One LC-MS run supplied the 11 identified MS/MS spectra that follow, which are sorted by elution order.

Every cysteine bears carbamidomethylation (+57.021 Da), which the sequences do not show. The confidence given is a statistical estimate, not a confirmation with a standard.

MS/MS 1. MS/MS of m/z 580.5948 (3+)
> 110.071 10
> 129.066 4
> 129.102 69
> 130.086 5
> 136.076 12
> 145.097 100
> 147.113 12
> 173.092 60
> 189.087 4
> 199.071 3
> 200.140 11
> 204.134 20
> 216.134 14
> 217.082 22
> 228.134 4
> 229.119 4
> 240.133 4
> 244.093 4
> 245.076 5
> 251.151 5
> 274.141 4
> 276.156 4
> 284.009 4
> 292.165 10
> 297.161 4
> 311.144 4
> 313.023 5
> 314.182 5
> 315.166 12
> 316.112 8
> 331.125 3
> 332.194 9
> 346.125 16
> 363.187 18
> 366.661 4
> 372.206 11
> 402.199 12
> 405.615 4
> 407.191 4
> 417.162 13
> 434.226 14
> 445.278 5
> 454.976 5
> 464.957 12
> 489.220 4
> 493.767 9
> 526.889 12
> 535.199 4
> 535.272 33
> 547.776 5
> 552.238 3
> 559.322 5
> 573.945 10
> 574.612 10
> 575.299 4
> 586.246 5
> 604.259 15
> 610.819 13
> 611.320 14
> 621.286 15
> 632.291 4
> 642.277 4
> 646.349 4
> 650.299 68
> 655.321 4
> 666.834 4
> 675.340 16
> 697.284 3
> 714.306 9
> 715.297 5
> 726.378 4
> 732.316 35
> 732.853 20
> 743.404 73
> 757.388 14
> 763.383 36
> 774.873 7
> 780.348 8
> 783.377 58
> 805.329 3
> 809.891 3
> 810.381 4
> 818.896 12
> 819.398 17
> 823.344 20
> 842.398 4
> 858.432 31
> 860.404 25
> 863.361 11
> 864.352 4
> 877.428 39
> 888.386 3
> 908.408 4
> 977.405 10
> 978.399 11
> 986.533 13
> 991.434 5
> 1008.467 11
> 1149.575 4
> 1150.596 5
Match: SKGESN(deam)QMNLDTASEK
Conf.: 98%
Next best: none found
PTMs: deamidation on N6
Explained peaks:
129.10,y_1-H2O+
130.09,y_1-NH3+
147.11,y_1+
173.09,y_3-H2O++
216.13,b_2+
276.16,y_2+
315.17,internal KGE
331.13,internal SN(deam)Q
363.19,y_3+
366.66,b_7++
402.20,b_4+
434.23,y_4+
535.27,y_5+
586.25,b_6-H2O+
604.26,b_6+
632.29,y_6-H2O+
650.30,y_6+
714.31,b_7-H2O+
715.30,b_7-NH3+
732.32,b_7+
763.38,y_7+
860.40,y_8-NH3+
863.36,b_8+
877.43,y_8+
977.41,b_9+
991.43,y_9-NH3+
1008.47,y_9+

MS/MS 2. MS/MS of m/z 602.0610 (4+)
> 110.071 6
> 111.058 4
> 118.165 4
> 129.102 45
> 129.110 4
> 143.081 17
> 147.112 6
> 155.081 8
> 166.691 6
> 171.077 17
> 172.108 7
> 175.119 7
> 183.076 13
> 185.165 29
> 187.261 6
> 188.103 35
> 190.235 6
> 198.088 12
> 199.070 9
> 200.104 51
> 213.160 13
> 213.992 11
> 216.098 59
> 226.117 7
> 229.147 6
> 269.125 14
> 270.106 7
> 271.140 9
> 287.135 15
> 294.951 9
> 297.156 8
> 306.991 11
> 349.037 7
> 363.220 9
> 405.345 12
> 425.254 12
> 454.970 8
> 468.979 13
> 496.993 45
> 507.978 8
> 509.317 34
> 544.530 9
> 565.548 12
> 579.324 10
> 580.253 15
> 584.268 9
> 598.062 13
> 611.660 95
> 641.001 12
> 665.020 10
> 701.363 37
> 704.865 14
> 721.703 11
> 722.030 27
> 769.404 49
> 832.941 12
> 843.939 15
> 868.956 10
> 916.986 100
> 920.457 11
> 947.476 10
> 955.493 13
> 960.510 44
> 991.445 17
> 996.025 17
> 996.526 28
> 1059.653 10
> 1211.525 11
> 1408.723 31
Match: NTAQASPAGAKPGIADSVMEPHKK
Conf.: 90%
Next best: none found
PTMs: none
Explained peaks:
110.07,immonium H
129.10,y_1-H2O+
147.11,y_1+
155.08,internal PG
172.11,internal AQ-CO
188.10,a_2+
198.09,b_2-H2O+
199.07,b_2-NH3+
200.10,internal AQ
216.10,b_2+
226.12,internal PAG
269.13,b_3-H2O+
270.11,b_3-NH3+
271.14,internal AQA
287.14,b_3+
297.16,internal PAGA
509.32,y_4+
611.66,y_18+++
704.87,y_13++
769.40,y_6+
832.94,y_16++
916.99,y_18++
955.49,y_8+
960.51,y_19++
996.03,y_20++
996.53,y_20++ isotope
1408.72,y_13+

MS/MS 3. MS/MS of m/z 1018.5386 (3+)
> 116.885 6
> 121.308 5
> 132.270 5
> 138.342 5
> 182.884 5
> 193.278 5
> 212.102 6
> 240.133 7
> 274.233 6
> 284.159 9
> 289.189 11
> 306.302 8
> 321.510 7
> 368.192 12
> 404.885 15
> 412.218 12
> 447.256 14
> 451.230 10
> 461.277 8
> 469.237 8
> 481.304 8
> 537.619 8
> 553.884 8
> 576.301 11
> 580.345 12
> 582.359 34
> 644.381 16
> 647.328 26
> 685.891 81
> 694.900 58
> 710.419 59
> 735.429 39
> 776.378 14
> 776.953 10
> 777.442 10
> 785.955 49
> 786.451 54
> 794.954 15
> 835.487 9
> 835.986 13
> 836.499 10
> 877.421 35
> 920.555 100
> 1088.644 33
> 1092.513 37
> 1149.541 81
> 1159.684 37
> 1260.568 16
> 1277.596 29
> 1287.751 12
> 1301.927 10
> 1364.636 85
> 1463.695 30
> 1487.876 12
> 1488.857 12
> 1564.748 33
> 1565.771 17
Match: (ac)-KGTGVVQPLPAAQTVTVSQGSQTEAESAAAK
Conf.: 85%
Next best: other [15%]
PTMs: acetylation on the N-terminus
Explained peaks:
240.13,internal PAA
284.16,b_6-NH3++
289.19,y_3+
368.19,b_4-H2O+
447.26,y_5+
469.24,internal PAAQT
576.30,y_6+
647.33,y_7+
776.38,y_8+
877.42,y_9+
1092.51,y_11+
1149.54,y_12+
1260.57,y_13-NH3+
1277.60,y_13+
1364.64,y_14+
1463.70,y_15+
1564.75,y_16+

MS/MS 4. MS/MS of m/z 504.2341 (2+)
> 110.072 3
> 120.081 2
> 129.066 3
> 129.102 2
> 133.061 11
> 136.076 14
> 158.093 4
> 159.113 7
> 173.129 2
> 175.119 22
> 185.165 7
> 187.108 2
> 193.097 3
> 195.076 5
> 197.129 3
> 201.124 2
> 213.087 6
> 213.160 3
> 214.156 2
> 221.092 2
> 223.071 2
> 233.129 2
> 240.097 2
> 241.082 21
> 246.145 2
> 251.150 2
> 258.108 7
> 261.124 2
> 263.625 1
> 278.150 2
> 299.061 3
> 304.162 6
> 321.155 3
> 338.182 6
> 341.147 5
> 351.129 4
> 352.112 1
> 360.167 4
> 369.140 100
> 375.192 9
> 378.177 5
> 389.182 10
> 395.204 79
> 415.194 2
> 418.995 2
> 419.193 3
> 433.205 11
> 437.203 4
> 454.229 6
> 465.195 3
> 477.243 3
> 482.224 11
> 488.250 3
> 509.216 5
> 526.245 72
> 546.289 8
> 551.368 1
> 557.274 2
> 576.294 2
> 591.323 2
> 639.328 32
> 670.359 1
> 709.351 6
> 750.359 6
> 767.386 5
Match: (pyro)-QEQLMGYR
Conf.: 99%
Next best: none found
PTMs: cyclisation to pyroglutamate on the N-terminus
Explained peaks:
136.08,immonium Y
158.09,y_1-NH3+
175.12,y_1+
193.10,internal GY-CO
213.09,a_2+
221.09,internal GY
223.07,b_2-H2O+
240.10,internal EQ-H2O
241.08,b_2+
258.11,internal EQ
263.63,y_4++
321.16,y_2-NH3+
338.18,y_2+
341.15,a_3+
351.13,b_3-H2O+
352.11,b_3-NH3+
369.14,b_3+
378.18,y_3-NH3+
395.20,y_3+
454.23,a_4+
465.20,b_4-NH3+
482.22,b_4+
509.22,y_4-NH3+
526.25,y_4+
639.33,y_5+
750.36,y_6-NH3+
767.39,y_6+

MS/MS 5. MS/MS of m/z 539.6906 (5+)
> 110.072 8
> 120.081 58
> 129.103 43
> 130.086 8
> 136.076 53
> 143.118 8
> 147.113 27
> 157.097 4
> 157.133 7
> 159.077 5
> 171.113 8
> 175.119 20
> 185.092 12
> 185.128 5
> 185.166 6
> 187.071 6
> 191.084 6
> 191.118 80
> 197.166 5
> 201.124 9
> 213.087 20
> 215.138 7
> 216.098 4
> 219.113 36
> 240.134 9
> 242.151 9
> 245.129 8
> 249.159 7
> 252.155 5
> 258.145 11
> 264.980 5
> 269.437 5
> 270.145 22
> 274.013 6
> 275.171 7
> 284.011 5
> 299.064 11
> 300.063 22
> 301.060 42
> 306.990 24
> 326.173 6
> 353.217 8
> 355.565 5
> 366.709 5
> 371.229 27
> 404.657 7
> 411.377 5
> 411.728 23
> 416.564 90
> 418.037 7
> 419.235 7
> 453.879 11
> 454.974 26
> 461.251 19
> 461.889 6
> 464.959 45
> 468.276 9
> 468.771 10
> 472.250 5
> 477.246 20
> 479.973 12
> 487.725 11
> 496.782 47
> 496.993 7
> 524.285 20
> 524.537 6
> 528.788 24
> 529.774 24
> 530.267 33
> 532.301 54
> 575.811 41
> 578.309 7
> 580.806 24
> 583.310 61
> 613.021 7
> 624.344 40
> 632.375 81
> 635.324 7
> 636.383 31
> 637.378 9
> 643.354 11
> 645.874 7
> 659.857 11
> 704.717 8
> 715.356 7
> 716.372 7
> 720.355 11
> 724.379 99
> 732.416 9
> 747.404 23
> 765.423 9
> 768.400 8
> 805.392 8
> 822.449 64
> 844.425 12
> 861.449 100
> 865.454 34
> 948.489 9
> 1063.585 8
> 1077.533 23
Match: KELPDPSQRPLGEPSAGLGEYLKGR
Conf.: 99%
Next best: none found
PTMs: none
Explained peaks:
136.08,immonium Y
175.12,y_1+
216.10,internal SAG
240.13,b_2-H2O+
242.15,internal AGL
258.15,b_2+
326.17,internal LPD
353.22,b_3-H2O+
371.23,b_3+
411.73,y_7++
416.56,y_12+++
468.28,b_4+
496.78,y_9++
532.30,y_10++
575.81,y_11++
583.31,b_5+
624.34,y_12++
636.38,y_5+
643.35,y_18+++
659.86,b_12++
704.72,y_20+++
724.38,b_13++
747.40,y_6-H2O+
765.42,y_6+
822.45,y_7+
1063.59,y_10+

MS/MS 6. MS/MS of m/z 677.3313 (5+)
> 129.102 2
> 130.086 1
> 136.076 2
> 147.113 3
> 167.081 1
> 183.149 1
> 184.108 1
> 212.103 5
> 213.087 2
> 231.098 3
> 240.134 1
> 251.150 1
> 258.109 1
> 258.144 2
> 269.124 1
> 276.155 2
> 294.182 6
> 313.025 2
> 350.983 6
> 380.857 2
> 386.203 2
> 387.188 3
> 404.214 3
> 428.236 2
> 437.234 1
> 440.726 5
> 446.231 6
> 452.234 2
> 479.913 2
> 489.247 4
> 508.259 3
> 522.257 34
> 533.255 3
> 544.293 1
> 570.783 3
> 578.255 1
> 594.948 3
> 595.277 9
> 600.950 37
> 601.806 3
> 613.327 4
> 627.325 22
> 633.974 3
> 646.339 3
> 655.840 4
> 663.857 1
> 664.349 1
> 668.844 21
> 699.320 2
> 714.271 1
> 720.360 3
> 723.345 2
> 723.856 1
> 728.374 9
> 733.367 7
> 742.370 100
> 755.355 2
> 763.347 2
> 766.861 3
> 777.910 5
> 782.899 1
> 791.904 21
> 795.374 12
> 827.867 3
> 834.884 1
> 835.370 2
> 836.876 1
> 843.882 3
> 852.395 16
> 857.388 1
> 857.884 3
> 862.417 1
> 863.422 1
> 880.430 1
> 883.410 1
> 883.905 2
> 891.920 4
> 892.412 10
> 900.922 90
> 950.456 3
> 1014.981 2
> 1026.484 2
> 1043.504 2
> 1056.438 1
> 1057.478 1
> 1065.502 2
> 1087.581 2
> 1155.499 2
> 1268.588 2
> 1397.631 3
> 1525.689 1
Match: RRDFYAAYPLTEVPNGSNEDRGEVLEQEK
Conf.: 99%
Next best: none found
PTMs: none
Explained peaks:
129.10,y_1-H2O+
130.09,y_1-NH3+
136.08,immonium Y
147.11,y_1+
184.11,internal PN-CO
212.10,internal PN
213.09,internal TE-H2O
231.10,internal TE
258.11,internal EQ
258.14,y_2-H2O+
269.12,internal PNG
276.16,y_2+
380.86,b_9+++
386.20,y_3-H2O+
387.19,y_3-NH3+
404.21,y_3+
428.24,b_3+
440.73,b_7++
452.23,b_11+++
522.26,b_8++
533.26,y_4+
544.29,y_9++
570.78,b_9++
600.95,y_16+++
601.81,y_10++
627.33,b_10++
633.97,y_17+++
646.34,y_5+
668.84,b_11-H2O++
720.36,b_5-H2O+
723.35,y_12++
728.37,y_6-NH3+
733.37,b_12-H2O++
742.37,b_12++
766.86,y_13++
782.90,b_13-H2O++
791.90,b_13++
795.37,y_14++
843.88,y_15-NH3++
852.40,y_15++
863.42,b_7-NH3+
891.92,y_16-H2O++
892.41,y_16-NH3++
900.92,y_16++
950.46,y_17++
1014.98,y_18++
1043.50,b_8+
1065.50,y_19++
1087.58,y_9+

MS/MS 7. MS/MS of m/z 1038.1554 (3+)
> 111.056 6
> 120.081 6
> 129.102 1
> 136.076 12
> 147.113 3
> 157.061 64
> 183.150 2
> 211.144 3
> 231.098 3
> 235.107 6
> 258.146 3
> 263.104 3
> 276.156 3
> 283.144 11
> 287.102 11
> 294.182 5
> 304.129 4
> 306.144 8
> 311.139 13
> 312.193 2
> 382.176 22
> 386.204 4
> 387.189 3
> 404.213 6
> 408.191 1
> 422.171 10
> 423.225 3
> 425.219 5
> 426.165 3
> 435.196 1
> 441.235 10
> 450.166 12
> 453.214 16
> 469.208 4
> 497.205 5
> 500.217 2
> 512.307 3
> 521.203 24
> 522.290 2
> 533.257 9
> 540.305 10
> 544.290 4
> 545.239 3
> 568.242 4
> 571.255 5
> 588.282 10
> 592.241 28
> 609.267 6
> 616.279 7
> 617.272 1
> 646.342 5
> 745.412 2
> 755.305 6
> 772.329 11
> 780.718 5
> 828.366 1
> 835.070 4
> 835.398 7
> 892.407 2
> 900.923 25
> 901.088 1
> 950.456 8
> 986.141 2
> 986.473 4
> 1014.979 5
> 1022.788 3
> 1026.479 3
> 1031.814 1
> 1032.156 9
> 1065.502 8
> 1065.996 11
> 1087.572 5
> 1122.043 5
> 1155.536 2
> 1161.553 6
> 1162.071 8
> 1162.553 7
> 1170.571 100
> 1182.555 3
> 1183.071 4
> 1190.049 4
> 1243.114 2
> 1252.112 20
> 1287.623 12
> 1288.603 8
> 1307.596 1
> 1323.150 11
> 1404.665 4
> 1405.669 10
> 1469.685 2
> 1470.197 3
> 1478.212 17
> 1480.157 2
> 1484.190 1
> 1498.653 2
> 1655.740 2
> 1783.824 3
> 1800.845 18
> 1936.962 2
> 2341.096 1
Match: (ac)-DFYAAYPLTEVPNGSNEDRGEVLEQEK
Conf.: 99%
Next best: none found
PTMs: acetylation on the N-terminus
Explained peaks:
120.08,immonium F
129.10,y_1-H2O+
136.08,immonium Y
147.11,y_1+
183.15,internal PL-CO
211.14,internal PL
231.10,internal TE
235.11,internal YA
258.15,y_2-H2O+
276.16,y_2+
283.14,internal FY-CO
287.10,b_2-H2O+
294.18,internal PLT-H2O
306.14,internal YAA
311.14,internal FY
312.19,internal PLT
382.18,internal FYA
386.20,y_3-H2O+
387.19,y_3-NH3+
404.21,y_3+
441.24,internal PLTE
450.17,b_3-H2O+
453.21,internal FYAA
469.21,internal YAAY
521.20,b_4-H2O+
533.26,y_4+
540.31,internal PLTEV
544.29,y_9++
592.24,b_5-H2O+
646.34,y_5+
745.41,y_6+
755.31,b_6-H2O+
892.41,y_16-NH3++
900.92,y_16++
950.46,y_17++
1014.98,y_18++
1032.16,p-H2O+++
1065.50,y_19++
1066.00,y_19++ isotope
1087.57,y_9+
1122.04,y_20++
1161.55,y_21-H2O++
1162.07,y_21-NH3++
1170.57,y_21++
1252.11,y_22++
1287.62,y_23++
1323.15,y_24++
1404.67,y_25++
1469.69,y_26-NH3++
1470.20,y_26-NH3++ isotope
1478.21,y_26++
1783.82,y_16-NH3+
1800.85,y_16+

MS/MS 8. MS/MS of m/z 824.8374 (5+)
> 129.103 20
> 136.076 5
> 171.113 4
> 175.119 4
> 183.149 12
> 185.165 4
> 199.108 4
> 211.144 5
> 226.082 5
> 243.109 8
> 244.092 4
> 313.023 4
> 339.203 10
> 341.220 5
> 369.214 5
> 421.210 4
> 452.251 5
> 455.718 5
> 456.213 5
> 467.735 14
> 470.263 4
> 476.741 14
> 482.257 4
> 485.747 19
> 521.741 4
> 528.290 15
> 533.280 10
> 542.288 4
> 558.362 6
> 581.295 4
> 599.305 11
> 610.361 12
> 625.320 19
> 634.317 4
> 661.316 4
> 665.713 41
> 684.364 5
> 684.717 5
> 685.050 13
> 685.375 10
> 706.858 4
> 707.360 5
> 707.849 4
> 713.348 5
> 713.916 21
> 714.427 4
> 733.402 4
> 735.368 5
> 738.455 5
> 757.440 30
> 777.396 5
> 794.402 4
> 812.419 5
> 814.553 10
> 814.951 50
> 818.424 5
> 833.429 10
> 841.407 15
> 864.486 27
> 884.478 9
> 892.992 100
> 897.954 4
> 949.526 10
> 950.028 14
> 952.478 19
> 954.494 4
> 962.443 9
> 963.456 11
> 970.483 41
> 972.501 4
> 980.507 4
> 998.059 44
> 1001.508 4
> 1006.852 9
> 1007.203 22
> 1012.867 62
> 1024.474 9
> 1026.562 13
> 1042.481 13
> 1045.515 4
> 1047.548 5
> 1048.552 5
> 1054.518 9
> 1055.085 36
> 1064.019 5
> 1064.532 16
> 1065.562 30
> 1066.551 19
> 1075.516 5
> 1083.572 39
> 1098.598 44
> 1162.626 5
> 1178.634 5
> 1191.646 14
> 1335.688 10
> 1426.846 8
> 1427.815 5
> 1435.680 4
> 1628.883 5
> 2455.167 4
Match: ESEKPLQTGLPTGLTENQSGGPLGVDSPSAELDKKANLLK picked at isotope +1
Conf.: 90%
Next best: none found
PTMs: none
Explained peaks:
129.10,y_1-H2O+
171.11,internal GL
183.15,internal PL-CO
199.11,internal PT
211.14,internal PL
226.08,internal EN-H2O
243.11,internal NQ
244.09,internal EN
339.20,internal PLQ
341.22,internal NLL
369.21,internal TGLP
456.21,b_4-H2O+
470.26,internal PTGLT
476.74,b_9-H2O++
485.75,b_9++
533.28,b_10-H2O++
542.29,b_10++
558.36,y_5+
599.31,internal PTGLTE
665.71,y_19+++
684.36,b_6+
684.72,y_20+++
685.05,y_20+++ isotope
713.92,y_13++
757.44,y_14++
794.40,b_7-H2O+
812.42,b_7+
814.55,y_7+
814.95,y_15++
864.49,y_16++
884.48,y_17-NH3++
892.99,y_17++
949.53,y_18++
950.03,y_18++ isotope
952.48,b_9-H2O+
970.48,b_9+
980.51,y_29+++
998.06,y_19++
1012.87,y_30+++
1026.56,y_20++
1054.52,b_21-NH3++
1055.09,y_21++
1065.56,b_10-H2O+
1066.55,b_10-NH3+
1083.57,b_10+
1098.60,y_22++
1162.63,y_23++
1426.85,y_13+
1628.88,y_15+

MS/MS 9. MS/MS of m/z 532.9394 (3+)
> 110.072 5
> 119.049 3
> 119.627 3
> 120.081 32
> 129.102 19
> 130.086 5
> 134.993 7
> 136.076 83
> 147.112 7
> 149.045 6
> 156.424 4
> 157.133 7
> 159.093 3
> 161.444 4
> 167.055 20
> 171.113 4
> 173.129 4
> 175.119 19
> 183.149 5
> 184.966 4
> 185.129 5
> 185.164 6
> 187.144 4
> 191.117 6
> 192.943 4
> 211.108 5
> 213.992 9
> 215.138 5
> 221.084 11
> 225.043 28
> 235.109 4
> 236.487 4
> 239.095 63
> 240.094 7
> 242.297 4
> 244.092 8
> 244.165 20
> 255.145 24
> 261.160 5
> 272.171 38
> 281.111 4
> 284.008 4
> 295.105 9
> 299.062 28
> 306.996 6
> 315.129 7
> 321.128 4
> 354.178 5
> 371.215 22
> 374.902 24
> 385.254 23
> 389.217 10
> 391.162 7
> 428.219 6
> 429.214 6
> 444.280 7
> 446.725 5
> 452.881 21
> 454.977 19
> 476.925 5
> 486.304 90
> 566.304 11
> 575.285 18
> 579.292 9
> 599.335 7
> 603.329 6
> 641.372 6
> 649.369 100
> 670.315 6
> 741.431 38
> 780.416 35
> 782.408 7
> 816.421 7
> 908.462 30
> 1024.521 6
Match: IADQFLGAMYTLPR picked at isotope +1
Conf.: 85%
Next best: IADQ(deam)FLGAMYTLPR [5%]
PTMs: none
Explained peaks (first sequence):
120.08,immonium F
136.08,immonium Y
157.13,a_2+
171.11,internal LG
175.12,y_1+
185.13,b_2+
187.14,internal TL-CO
215.14,internal TL
244.09,internal DQ
255.15,y_2-NH3+
261.16,internal FL
272.17,y_2+
315.13,internal ADQ
385.25,y_3+
389.22,internal QFL
391.16,internal DQF
428.22,b_4+
486.30,y_4+
575.29,b_5+
649.37,y_5+
780.42,y_6+
816.42,b_8+
908.46,y_8+

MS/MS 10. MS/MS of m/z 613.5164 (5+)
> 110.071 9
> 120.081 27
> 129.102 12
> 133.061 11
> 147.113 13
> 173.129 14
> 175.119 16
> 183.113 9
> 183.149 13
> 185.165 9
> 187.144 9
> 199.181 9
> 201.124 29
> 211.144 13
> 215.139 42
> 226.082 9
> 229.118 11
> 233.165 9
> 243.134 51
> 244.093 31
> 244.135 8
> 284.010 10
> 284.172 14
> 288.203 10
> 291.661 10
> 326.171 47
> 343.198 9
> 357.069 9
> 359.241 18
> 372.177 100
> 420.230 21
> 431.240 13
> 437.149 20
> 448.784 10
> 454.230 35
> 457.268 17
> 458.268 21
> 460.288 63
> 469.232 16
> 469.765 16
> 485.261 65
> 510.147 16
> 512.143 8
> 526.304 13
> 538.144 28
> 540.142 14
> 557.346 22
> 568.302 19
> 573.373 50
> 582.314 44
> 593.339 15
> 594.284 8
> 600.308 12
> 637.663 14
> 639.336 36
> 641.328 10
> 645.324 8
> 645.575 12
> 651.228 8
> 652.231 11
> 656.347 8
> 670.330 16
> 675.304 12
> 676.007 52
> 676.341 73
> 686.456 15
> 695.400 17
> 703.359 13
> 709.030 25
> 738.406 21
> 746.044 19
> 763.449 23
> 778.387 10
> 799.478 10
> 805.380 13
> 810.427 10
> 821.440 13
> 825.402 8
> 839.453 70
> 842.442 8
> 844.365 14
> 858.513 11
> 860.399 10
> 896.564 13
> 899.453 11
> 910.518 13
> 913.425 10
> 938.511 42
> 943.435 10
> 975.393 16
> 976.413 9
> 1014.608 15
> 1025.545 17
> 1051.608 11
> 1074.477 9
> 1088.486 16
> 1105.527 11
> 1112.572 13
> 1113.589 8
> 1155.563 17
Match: IEEIPLDQVDIDKENEMLVTVAHFHK picked at isotope +1
Conf.: 90%
Next best: none found
PTMs: none
Explained peaks:
110.07,immonium H
120.08,immonium F
129.10,y_1-H2O+
147.11,y_1+
173.13,internal VT-CO
183.11,internal VT-H2O
183.15,internal IP-CO
201.12,internal VT
211.14,internal IP
215.14,a_2+
229.12,internal LD
243.13,b_2+
244.09,internal DQ
244.14,b_2+ isotope
284.17,y_2+
326.17,internal PLD
372.18,b_3+
420.23,y_7++
431.24,y_3+
454.23,internal PLDQ
457.27,a_4+
469.23,internal EEIP
469.77,y_8++
485.26,b_4+
526.30,y_9++
568.30,y_4+
582.31,b_5+
637.66,y_16+++
639.34,y_5+
656.35,y_11++
676.01,y_17+++
676.34,y_17+++ isotope
695.40,b_6+
709.03,y_18+++
738.41,y_6+
810.43,b_7+
821.44,y_7-H2O+
839.45,y_7+
899.45,y_15++
1051.61,y_9+

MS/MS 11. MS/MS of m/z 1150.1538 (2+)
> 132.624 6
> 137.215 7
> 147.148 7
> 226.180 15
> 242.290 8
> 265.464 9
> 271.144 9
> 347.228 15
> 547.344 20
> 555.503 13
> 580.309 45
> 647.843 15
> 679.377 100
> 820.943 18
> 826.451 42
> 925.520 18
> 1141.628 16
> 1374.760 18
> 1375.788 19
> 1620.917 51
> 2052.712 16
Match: SLIEHVFVTDVTANLITVTVK
Conf.: 90%
Next best: none found
PTMs: none
Explained peaks:
347.23,y_3+
547.34,y_5+
580.31,b_5+
679.38,b_6+
826.45,b_7+
925.52,b_8+
1141.63,p-NH3++
1620.92,y_15+

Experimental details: The sample under study is from Homo sapiens. Enzyme: trypsin. Ions fragmented via HCD.